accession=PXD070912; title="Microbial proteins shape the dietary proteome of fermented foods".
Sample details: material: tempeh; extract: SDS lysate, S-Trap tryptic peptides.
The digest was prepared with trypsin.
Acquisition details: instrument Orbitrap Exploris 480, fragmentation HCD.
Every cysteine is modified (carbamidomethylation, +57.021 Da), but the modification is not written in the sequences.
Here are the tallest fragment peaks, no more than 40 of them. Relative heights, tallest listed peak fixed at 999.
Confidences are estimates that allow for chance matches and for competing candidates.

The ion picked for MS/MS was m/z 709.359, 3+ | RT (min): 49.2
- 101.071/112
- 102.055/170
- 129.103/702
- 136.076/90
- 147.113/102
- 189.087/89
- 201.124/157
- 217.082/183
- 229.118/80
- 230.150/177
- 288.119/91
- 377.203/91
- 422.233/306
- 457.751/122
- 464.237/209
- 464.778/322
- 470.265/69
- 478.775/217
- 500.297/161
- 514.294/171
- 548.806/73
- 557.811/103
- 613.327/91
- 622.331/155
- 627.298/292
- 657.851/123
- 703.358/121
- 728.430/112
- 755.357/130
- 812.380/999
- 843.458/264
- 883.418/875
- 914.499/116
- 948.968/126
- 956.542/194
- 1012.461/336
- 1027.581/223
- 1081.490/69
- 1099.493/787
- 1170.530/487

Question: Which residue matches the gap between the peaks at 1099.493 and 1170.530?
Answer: With a residue mass of 71.037, alanine (A) matches the gap of 71.037.

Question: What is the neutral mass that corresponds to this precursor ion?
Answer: (m/z − 1.00728) × 3 = 2125.055 Da.

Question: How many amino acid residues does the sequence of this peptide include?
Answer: Length: 19 residues.

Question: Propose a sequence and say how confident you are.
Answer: TKEKLQDIASEAGQYSTEK (confidence 0.99)

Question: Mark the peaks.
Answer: y7 (812.380); y8 (883.418); y10 (1099.493); y1-H2O (129.103); y11 (1170.530); y9 (1012.461); b7++ (422.233); y5 (627.298); b7 (843.458); b9 (1027.581); b8++ (478.775); y4 (464.237); b8 (956.542); int SE (217.082); b2 (230.150); b9++ (514.294); imm E (102.055); int DI-CO (201.124); b11++ (622.331); y6 (755.357); y17++ (948.968); b12++ (657.851); p-H2O+++ (703.358); imm Q (101.071); b6 (728.430); b10++ (557.811); y1 (147.113); b11-H2O++ (613.327); int ASE (288.119); y3 (377.203); imm Y (136.076); int ST (189.087); int DI (229.118); b10-H2O++ (548.806); b4-NH3 (470.265); y10-H2O (1081.490)

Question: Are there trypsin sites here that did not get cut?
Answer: missed=2; after K2 and K4.

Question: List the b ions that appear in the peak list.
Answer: b2, b6, b7, b8, b9, b10, b11 and b12.

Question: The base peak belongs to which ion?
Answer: m/z 812.380 = y7; the last 7 residues (GQYSTEK), charge 1+.

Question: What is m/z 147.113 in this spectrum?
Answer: Peak at m/z 147.113, assigned y1: the last residue (K), charge 1+.